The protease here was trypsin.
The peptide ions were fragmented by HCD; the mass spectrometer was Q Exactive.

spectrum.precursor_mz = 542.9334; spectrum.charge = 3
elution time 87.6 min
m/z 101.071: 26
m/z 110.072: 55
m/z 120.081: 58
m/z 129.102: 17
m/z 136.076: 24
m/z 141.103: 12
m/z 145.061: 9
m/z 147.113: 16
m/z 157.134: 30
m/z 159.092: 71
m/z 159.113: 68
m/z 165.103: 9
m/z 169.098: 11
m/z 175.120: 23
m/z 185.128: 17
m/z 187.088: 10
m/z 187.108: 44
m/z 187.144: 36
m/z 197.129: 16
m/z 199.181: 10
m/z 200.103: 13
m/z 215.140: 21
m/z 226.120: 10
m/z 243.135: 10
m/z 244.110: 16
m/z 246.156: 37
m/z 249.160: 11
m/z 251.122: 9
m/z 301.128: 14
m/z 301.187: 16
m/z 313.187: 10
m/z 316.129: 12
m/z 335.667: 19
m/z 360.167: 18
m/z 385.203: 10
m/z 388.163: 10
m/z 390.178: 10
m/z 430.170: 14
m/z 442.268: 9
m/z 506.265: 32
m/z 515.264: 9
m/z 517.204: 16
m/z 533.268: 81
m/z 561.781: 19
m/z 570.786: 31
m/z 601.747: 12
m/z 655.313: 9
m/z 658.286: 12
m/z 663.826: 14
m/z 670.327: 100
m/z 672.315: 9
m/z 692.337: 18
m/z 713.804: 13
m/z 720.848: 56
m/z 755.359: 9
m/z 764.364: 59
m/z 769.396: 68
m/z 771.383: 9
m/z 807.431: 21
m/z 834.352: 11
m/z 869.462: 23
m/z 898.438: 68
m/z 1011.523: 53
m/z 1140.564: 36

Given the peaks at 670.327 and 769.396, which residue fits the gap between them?
The distance between the peaks is 99.069, which fits the residue mass of valine (V), 99.068.

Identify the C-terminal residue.
Arginine [R].

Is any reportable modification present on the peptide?
No.

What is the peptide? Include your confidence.
VSGGWELEVHGTEAR
Estimated probability: 99%

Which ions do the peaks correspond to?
[(110.072, "immonium H"), (145.061, "internal SG"), (159.092, "immonium W"), (159.113, "a2"), (169.098, "b2-H2O"), (175.120, "y1"), (187.108, "b2"), (215.140, "internal EL-CO"), (226.120, "b3-H2O"), (243.135, "internal EL"), (244.110, "internal GW"), (246.156, "y2"), (301.128, "internal GGW"), (316.129, "internal WE"), (335.667, "y6 2+"), (385.203, "y7 2+"), (388.163, "internal SGGW"), (430.170, "internal GGWE"), (506.265, "y9 2+"), (533.268, "y5"), (561.781, "y10-H2O 2+"), (570.786, "y10 2+"), (655.313, "y11-NH3 2+"), (663.826, "y11 2+"), (670.327, "y6"), (692.337, "y12 2+"), (720.848, "y13 2+"), (755.359, "y14-H2O 2+"), (764.364, "y14 2+"), (769.396, "y7"), (898.438, "y8"), (1011.523, "y9"), (1140.564, "y10")]

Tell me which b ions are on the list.
b2.

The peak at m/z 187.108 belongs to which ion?
The ion b2 gives the peak at m/z 187.108; it corresponds to the first 2 residues (VS), charge 1+.